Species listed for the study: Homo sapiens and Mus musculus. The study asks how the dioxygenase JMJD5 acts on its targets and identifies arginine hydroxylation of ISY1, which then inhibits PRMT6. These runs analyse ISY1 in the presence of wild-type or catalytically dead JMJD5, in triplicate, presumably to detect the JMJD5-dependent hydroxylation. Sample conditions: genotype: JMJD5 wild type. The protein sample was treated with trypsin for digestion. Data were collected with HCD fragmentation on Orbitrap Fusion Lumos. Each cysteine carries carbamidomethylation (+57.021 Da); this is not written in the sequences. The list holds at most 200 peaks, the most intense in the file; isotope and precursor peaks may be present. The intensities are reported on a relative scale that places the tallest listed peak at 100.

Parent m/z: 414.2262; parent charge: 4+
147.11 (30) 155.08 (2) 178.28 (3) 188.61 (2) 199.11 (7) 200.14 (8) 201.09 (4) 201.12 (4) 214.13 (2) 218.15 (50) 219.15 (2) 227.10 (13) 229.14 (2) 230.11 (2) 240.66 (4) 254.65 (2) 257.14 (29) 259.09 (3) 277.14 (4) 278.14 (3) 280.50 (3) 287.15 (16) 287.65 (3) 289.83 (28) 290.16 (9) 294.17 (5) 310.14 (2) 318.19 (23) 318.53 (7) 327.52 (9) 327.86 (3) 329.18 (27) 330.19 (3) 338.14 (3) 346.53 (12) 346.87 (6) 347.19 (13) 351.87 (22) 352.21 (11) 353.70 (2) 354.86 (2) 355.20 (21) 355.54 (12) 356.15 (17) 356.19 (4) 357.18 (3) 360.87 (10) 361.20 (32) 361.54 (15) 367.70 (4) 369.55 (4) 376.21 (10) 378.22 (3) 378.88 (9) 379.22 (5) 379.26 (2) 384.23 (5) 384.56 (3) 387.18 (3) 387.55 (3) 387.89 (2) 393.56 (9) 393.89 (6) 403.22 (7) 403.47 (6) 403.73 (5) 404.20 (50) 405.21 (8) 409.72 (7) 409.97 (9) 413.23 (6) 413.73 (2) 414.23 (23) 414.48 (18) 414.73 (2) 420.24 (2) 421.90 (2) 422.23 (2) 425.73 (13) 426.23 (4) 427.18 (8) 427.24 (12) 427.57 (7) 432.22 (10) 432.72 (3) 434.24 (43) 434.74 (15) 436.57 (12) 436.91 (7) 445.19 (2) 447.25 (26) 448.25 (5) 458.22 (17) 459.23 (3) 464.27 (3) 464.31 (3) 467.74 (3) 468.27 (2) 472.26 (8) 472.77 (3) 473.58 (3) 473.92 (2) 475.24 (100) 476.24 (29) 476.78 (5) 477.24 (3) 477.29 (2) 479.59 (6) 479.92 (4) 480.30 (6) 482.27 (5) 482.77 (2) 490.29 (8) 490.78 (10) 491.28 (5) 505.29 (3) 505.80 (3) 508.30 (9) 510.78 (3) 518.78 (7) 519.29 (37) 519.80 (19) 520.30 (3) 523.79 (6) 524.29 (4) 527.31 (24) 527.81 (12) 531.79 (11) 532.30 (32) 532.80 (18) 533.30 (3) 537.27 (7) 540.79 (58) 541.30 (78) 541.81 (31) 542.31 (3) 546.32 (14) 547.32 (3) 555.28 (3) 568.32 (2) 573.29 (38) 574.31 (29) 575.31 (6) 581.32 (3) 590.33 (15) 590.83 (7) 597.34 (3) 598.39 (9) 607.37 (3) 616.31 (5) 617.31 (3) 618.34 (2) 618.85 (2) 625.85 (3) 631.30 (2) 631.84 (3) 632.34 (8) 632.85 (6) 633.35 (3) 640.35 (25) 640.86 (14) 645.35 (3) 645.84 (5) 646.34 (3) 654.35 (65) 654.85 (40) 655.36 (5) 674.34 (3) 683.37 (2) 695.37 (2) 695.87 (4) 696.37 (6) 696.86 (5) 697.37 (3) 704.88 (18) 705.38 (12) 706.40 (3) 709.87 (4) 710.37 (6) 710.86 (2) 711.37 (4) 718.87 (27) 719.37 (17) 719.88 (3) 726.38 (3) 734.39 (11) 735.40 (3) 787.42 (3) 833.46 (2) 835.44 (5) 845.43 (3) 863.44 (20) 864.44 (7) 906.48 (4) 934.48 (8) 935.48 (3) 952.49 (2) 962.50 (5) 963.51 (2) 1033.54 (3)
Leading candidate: [Carbamyl]-GRFAVHRITPEEAK - 0.80
Peak assignments:
147.11,y1
218.15,y2
347.19,y3
573.29,y5
287.15,y5^2+
674.34,y6
787.42,y7
472.26,y8^2+
540.79,y9^2+
360.87,y9^3+
590.33,y10^2+
625.85,y11^2+
257.14,b2
404.20,b3
475.24,b4
574.31,b5
356.19,b6^2+
434.24,b7^2+
289.83,b7^3+
490.78,b8^2+
327.52,b8^3+
541.30,b9^2+
361.20,b9^3+
393.56,b10^3+
654.35,b11^2+
436.57,b11^3+
718.87,b12^2+
479.59,b12^3+
200.14,y2-H2O
201.12,y2-NH3
329.18,y3-H2O
458.22,y4-H2O
555.28,y5-H2O
531.79,y9-H2O^2+
387.18,b3-NH3
425.73,b7-NH3^2+
482.27,b8-NH3^2+
532.30,b9-H2O^2+
581.32,b10-NH3^2+
645.35,b11-H2O^2+
645.84,b11-NH3^2+
709.87,b12-H2O^2+
229.14,a2
376.21,a3
447.25,a4
546.32,a5
409.72,parent-H2O^4+
409.97,parent-NH3^4+
414.23,parent^4+
199.11,internal TP
201.09,internal EA
227.10,internal PE
259.09,internal EE
294.17,internal HR
338.14,internal PEE-H2O
356.15,internal PEE
427.18,internal PEEA
464.27,internal AVHR
508.30,internal HRIT
219.15,y2 iso1
287.65,y5^2+ iso1
290.16,b7^3+ iso1
327.86,b8^3+ iso1
330.19,y3-H2O iso1
361.54,b9^3+ iso1
393.89,b10^3+ iso1
405.21,b3 iso1
414.48,parent^4+ iso1
414.73,parent^4+ iso2
426.23,b7-NH3^2+ iso1
434.74,b7^2+ iso1
436.91,b11^3+ iso1
448.25,a4 iso1
459.23,y4-H2O iso1
472.77,y8^2+ iso1
476.24,b4 iso1
477.24,b4 iso2
479.92,b12^3+ iso1
482.77,b8-NH3^2+ iso1
491.28,b8^2+ iso1
532.80,b9-H2O^2+ iso1
533.30,b9-H2O^2+ iso2
541.81,b9^2+ iso1
542.31,b9^2+ iso2
547.32,a5 iso1
575.31,b5 iso1
590.83,y10^2+ iso1
646.34,b11-NH3^2+ iso1
654.85,b11^2+ iso1
655.36,b11^2+ iso2
710.37,b12-H2O^2+ iso1
719.37,b12^2+ iso1
719.88,b12^2+ iso2